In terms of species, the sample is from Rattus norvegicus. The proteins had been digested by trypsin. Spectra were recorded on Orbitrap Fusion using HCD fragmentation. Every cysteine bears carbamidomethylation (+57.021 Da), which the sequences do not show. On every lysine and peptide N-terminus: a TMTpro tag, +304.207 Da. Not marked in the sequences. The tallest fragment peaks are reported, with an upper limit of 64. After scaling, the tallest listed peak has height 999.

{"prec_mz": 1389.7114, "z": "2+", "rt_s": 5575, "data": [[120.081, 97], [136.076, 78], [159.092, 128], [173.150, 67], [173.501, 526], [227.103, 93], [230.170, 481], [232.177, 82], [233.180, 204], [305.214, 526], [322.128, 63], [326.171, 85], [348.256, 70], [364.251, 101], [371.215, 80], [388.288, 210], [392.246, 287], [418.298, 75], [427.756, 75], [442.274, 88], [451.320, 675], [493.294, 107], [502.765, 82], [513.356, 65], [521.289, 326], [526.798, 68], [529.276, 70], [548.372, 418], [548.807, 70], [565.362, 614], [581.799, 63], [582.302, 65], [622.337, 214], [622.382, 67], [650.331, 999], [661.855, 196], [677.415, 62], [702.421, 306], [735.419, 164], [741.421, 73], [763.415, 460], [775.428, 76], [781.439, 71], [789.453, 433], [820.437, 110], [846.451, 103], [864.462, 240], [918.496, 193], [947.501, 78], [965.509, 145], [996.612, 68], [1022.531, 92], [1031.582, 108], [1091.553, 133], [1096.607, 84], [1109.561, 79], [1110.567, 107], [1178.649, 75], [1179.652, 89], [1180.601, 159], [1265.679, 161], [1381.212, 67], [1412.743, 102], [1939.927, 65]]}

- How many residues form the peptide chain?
  The peptide has 19 residues.

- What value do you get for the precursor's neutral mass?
  A neutral mass of 2777.408 Da follows from (m/z − 1.00728) × 2.

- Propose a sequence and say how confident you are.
  SEEITTGSAWFSFLESHNK
Confidence: 0.99

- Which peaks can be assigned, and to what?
    451.32 y1
  565.36 y2
  702.42 y3
  789.45 y4
  918.50 y5
  1031.58 y6
  1178.65 y7
  1265.68 y8
  1412.74 y9
  392.25 b1
  521.29 b2
  650.33 b3
  763.42 b4
  864.46 b5
  965.51 b6
  1022.53 b7
  1109.56 b8
  1180.60 b9
  846.45 b5-18
  947.50 b6-18
  1091.55 b8-18
  364.25 a1
  493.29 a2
  622.34 a3
  735.42 a4
  1381.21 precursor-17(2+)
  120.08 F immonium
  159.09 W immonium
  305.21 cleaved tag
  1110.57 b8 13C
  1179.65 y7 13C

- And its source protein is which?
  Astrocytic phosphoprotein PEA-15 (Pea15, Q5U318), residues 36 to 54.

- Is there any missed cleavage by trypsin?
  Missed cleavages: none.